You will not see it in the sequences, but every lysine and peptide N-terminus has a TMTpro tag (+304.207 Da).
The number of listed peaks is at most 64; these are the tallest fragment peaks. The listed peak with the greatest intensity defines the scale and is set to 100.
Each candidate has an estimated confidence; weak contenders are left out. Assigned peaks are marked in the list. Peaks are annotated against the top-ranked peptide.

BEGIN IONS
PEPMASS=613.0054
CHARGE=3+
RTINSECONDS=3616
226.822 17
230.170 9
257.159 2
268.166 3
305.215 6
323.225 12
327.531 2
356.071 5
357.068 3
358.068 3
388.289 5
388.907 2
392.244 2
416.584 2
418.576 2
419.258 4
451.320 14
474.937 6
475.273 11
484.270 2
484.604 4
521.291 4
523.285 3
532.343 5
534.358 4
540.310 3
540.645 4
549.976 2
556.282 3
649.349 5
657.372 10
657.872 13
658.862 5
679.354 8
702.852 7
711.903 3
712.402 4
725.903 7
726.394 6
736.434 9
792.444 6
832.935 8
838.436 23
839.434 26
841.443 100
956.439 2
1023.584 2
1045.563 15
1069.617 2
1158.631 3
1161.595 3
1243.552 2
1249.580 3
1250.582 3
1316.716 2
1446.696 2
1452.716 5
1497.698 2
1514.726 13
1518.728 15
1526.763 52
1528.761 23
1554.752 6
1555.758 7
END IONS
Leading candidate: not identified
Neutral mass: 1835.994 Da

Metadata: Protein cleavage by trypsin. Instrument of acquisition: Orbitrap Fusion Lumos.